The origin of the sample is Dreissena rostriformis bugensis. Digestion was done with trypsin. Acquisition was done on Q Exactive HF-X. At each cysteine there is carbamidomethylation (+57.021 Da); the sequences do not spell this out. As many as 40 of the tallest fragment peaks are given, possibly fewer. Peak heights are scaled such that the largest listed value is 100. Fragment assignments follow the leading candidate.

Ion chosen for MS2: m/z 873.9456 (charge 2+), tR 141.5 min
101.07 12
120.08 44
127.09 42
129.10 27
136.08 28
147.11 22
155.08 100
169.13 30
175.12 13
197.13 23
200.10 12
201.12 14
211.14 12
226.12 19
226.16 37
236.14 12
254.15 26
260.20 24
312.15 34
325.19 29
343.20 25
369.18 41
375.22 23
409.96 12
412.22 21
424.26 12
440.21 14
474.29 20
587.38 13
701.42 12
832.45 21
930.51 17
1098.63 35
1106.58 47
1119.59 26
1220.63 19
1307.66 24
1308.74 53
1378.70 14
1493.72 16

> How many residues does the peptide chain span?
Number of residues: 17.

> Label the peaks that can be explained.
- y1 +K, 147.11
- y2 +L, 260.20
- y3 +D, 375.22
- y4 +V, 474.29
- y5 +L, 587.38
- y6 +N, 701.42
- y7 +M, 832.45
- y10 +GMV, 1119.59
- y11 +T, 1220.63
- y12 +S, 1307.66
- y13 +A, 1378.70
- y14 +D, 1493.72
- b2 +GP, 155.08
- b3 +V, 254.15
- b4 +D, 369.18
- b5 +A, 440.21
- y1-H2O, 129.10
- b3-H2O, 236.14
- a2, 127.09
- a3, 226.16
- a5, 412.22
- internal PV-CO, 169.13
- internal PV, 197.13
- internal PVD, 312.15

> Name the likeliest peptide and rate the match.
GPVDASTGMVMNLVDLK
Reliability: very high

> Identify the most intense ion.
m/z 155.08 is identified as b2, representing the first 2 residues (GP), charge 1+.